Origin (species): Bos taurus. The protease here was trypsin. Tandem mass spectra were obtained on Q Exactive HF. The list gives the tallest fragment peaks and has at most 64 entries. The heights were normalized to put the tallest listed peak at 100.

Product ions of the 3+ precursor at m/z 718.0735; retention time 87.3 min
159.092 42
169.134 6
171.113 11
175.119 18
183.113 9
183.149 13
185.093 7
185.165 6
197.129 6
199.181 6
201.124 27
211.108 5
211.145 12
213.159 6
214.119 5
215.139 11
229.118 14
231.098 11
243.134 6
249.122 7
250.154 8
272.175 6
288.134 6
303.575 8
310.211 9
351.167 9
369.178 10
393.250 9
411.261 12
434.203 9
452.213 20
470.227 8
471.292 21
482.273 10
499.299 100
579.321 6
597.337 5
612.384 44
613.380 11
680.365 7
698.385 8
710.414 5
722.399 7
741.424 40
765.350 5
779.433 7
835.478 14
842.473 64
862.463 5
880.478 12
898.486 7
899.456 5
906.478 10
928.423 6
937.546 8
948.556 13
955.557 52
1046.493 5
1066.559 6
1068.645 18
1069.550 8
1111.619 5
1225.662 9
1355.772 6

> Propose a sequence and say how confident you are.
* EVGTTPIVTWLLTEIPVGAR, 99%

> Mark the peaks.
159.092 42 imm(W)
169.134 6 int. PV-CO
171.113 11 n/a
175.119 18 y1
183.113 9 n/a
183.149 13 int. PI-CO
185.093 7 n/a
185.165 6 int. IV-CO
197.129 6 int. PV
199.181 6 n/a
201.124 27 a2
211.108 5 b2-H2O
211.145 12 int. PI
213.159 6 int. IV
214.119 5 n/a
215.139 11 int. LT
229.118 14 b2
231.098 11 int. TE
243.134 6 int. EI
249.122 7 n/a
250.154 8 y5(2+)
272.175 6 n/a
288.134 6 int. TW
303.575 8 n/a
310.211 9 int. PIV
351.167 9 n/a
369.178 10 b4-H2O
393.250 9 n/a
411.261 12 int. TPIV
434.203 9 n/a
452.213 20 n/a
470.227 8 b5-H2O
471.292 21 n/a
482.273 10 y5-NH3
499.299 100 y5
579.321 6 n/a
597.337 5 int. PIVTW
612.384 44 y6
613.380 11 n/a
680.365 7 b7-H2O
698.385 8 n/a
710.414 5 n/a
722.399 7 n/a
741.424 40 y7
765.350 5 n/a
779.433 7 b8-H2O
835.478 14 n/a
842.473 64 y8
862.463 5 n/a
880.478 12 b9-H2O
898.486 7 b9
899.456 5 n/a
906.478 10 n/a
928.423 6 n/a
937.546 8 y9-H2O
948.556 13 n/a
955.557 52 y9
1046.493 5 n/a
1066.559 6 b10-H2O
1068.645 18 y10
1069.550 8 n/a
1111.619 5 n/a
1225.662 9 n/a
1355.772 6 y12
Looks chimeric with: GLENLHLEYFEEAVNYLLNHPQVK, charge 4, m/z 718.12; its peaks: b2 171.113, y4 471.292, y6 722.399, y7 835.478, y9 1111.619, y10 1225.662